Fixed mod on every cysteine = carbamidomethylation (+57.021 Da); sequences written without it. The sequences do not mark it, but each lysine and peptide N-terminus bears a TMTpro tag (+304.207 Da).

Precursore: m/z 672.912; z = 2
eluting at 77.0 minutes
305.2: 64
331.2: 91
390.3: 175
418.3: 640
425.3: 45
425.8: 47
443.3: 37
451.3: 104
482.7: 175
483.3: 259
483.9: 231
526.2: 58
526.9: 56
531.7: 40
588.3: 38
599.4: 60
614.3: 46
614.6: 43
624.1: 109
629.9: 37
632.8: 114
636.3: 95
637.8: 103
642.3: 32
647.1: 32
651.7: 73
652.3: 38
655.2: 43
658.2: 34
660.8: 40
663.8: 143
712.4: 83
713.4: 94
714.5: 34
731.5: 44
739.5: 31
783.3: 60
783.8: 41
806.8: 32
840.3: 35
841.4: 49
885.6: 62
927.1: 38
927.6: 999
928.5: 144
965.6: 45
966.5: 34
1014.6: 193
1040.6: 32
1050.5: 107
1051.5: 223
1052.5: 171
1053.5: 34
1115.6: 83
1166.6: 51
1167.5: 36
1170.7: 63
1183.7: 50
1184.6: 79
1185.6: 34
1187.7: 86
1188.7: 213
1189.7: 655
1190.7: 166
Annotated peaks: y3 +GVR 331.2 | y7 731.5 | y9 +PV 927.6 | b1 +L 418.3 | b3 +PV 614.3 | b6 +SLA 885.6 | b7 +E 1014.6 | b9 +GV 1170.7 | y4-NH3 443.3 | y7-H2O 713.4 | a1 390.3 | precursor-H2O 2+ 663.8 | y9 13C 928.5
Suggested sequence: LPVSLAEGVR
How sure: 99%
Could also be: -
PTMs: only the fixed ones
Matched intensity: 38%
Cleavages seen: 5 of 9
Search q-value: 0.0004
Species: Streptomyces formicae
Precursor neutral mass: 1343.809 Da
Residues the ladder does not order: P2-V3, S4-A6, G8-V9

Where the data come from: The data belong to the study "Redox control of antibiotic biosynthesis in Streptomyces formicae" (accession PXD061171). The sample was obtained from Streptomyces formicae. The enzyme used for digestion was trypsin. Mass spectrometer: Orbitrap Eclipse. Fragmentation method: CID. Expect fragment mass errors of up to 0.5 m/z.